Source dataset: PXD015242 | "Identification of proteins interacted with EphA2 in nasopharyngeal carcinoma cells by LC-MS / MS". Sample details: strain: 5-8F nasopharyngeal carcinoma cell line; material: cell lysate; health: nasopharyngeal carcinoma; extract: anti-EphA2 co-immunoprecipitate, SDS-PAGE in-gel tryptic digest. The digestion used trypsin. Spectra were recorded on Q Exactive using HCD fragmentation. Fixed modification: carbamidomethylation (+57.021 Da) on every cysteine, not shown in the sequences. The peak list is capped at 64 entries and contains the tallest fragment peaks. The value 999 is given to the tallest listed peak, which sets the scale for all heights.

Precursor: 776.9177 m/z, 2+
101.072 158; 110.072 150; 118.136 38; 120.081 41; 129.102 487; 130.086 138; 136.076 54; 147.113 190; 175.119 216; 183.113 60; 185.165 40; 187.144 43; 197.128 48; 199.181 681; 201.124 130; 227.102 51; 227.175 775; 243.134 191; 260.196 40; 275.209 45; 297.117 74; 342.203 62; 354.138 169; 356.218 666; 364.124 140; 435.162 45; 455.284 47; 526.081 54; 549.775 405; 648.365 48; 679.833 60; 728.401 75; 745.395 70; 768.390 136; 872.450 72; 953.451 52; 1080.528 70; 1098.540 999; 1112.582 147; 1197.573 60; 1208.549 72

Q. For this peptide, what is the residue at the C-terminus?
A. Lysine, K.

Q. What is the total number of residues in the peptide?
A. 14 residues.

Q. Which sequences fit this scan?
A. ILEVPESHTASELK
Estimated probability: 99%

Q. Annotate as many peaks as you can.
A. 147.11 -> y1+ | 260.20 -> y2+ | 872.45 -> y8+ | 1098.54 -> y10+ | 549.78 -> y10++ | 227.18 -> b2+ | 356.22 -> b3+ | 455.28 -> b4+ | 129.10 -> y1-H2O+ | 130.09 -> y1-NH3+ | 1080.53 -> y10-H2O+ | 199.18 -> a2+ | 197.13 -> int(VP) | 227.10 -> int(PE) | 243.13 -> int(LE) | 342.20 -> int(LEV) | 354.14 -> int(ESH) | 110.07 -> imm. H

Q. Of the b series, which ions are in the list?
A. b2, b3 and b4.

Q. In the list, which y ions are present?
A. y1, y2, y8 and y10.

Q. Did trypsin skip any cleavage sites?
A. None were missed.